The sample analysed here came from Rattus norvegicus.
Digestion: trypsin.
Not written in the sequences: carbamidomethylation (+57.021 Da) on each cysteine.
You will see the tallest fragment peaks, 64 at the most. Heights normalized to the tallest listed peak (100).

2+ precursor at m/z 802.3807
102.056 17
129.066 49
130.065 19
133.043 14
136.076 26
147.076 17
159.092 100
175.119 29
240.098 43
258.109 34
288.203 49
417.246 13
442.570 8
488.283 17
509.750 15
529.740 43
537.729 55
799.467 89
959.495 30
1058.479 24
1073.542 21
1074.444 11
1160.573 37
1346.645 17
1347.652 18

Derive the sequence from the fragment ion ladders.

The neutral mass calculated from the precursor m/z 802.3807 and charge 2+ is 1602.747 Da.

y ladder (C-terminus first), start = water + proton (19.018):
y1 175.119: +156.101 = R
y2 288.203: +113.084 = L/I
y3 417.246: +129.043 = tentatively E
y4 488.283: +71.037 = A
y ion 799.467: +311.184 = an unread stretch
y ion 959.495: +160.028 = C(+57.02)
y ion 1073.542: +114.047 = N
y ion 1160.573: +87.031 = S
y ion 1346.645: +186.072 = W
Subtracting the last y ion from MH+: 257.11 = a mass that would fit A + W, or E + Q

Putting the steps together: {257.11}WSNC{311.184}A{129.043}LR. This is not a full sequence. L stands for leucine or isoleucine, which have the same mass.

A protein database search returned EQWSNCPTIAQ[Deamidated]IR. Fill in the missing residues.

257.11 Da is EQ, whose residues add up to 257.101.
311.184 Da is PTI, whose residues add up to 311.185.
129.043 Da is Q[Deamidated], whose residues add up to 129.043.
The peptide's calculated mass is 1602.746 Da.

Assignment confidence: very strong, 99%
Ion assignments: 102.056: a1, 133.043: Imm-C(cam), 159.092: Imm-W, 175.119: y1, 240.098: b2-H2O, 258.109: b2, 288.203: y2, 417.246: y3, 488.283: y4, 799.467: y7, 959.495: y8, 1073.542: y9, 1160.573: y10, 1346.645: y11, 1347.652: y11 isotope